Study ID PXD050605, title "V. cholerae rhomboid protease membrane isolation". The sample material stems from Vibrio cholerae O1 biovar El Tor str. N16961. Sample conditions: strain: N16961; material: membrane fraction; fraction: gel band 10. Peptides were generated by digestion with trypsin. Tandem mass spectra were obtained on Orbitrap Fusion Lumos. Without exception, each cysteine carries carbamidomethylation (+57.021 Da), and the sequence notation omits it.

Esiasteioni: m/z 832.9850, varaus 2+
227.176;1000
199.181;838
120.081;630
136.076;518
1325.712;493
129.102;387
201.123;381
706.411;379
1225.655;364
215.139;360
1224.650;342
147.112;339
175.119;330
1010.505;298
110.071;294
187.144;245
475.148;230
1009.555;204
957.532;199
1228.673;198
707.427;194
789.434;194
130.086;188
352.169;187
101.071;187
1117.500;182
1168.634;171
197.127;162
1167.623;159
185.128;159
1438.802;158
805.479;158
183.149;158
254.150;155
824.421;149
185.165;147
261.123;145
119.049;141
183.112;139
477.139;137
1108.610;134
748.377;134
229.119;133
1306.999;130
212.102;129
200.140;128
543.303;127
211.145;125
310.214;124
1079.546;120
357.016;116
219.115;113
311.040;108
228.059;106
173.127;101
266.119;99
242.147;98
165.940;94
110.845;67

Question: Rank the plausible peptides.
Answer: ILITGGTGFVGFELIK (confident, 99%)

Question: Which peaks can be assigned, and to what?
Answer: imm. F (120.081); y1-H2O (129.102); y1-NH3 (130.086); y1 (147.112); a2 (199.181); b2 (227.176); y6 (706.411); y7 (805.479); y9 (1009.555); y11 (1167.623); y11 13C (1168.634); y12 (1224.650); y12 13C (1225.655); y13 (1325.712); y14 (1438.802)

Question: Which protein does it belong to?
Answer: TIGR01777 family protein (EYB64_00005, A0A7Z7YGY2), residues 3 to 18 (shared; other genes: 7).